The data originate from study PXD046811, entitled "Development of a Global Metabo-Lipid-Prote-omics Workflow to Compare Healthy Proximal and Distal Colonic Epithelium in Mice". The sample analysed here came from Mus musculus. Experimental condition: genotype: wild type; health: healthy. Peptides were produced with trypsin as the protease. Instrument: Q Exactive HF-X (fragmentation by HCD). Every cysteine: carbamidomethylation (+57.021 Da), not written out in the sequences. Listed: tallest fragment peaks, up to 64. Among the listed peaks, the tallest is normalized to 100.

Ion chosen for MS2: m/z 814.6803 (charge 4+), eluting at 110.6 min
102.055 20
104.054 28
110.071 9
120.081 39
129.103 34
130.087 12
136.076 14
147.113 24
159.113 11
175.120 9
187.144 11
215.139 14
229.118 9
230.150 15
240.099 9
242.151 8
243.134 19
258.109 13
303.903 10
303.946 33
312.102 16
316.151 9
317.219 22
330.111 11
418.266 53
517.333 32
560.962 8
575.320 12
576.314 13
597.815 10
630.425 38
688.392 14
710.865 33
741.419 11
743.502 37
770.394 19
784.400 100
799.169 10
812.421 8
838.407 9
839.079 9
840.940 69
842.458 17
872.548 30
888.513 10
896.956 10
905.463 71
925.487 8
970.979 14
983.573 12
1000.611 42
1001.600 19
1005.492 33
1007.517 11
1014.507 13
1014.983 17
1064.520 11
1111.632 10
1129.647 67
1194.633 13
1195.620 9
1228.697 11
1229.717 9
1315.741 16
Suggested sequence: TKQFAPIHAEAPEFIEMSVEQEILVTGIK 0.99
Theoretical neutral mass: 3254.6897 Da
Error: +0.7 ppm
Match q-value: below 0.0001
Assignments:
102.055 20 imm(E)
104.054 28 imm(M)
110.071 9 imm(H)
120.081 39 imm(F)
129.103 34 y1-H2O
130.087 12 y1-NH3
136.076 14 ?
147.113 24 y1
159.113 11 y3^2
175.120 9 ?
187.144 11 ?
215.139 14 internal IE-CO
229.118 9 internal VE
230.150 15 b2
240.099 9 internal EQ-H2O
242.151 8 ?
243.134 19 internal IE
258.109 13 internal EQ
303.903 10 ?
303.946 33 ?
312.102 16 ?
316.151 9 internal SVE
317.219 22 y3
330.111 11 ?
418.266 53 y4
517.333 32 y5
560.962 8 b15^3
575.320 12 ?
576.314 13 b5
597.815 10 b11^2
630.425 38 y6
688.392 14 ?
710.865 33 b13^2
741.419 11 ?
743.502 37 y7
770.394 19 ?
784.400 100 b14^2
799.169 10 ?
812.421 8 ?
838.407 9 b22^3
839.079 9 ?
840.940 69 b15^2
842.458 17 ?
872.548 30 y8
888.513 10 ?
896.956 10 b16-NH3^2
905.463 71 b16^2
925.487 8 ?
970.979 14 b17^2
983.573 12 y9-NH3
1000.611 42 y9
1001.600 19 ?
1005.492 33 b18-H2O^2
1007.517 11 ?
1014.507 13 b18^2
1014.983 17 ?
1064.520 11 ?
1111.632 10 y10-H2O
1129.647 67 y10
1194.633 13 b11
1195.620 9 ?
1228.697 11 y11
1229.717 9 ?
1315.741 16 y12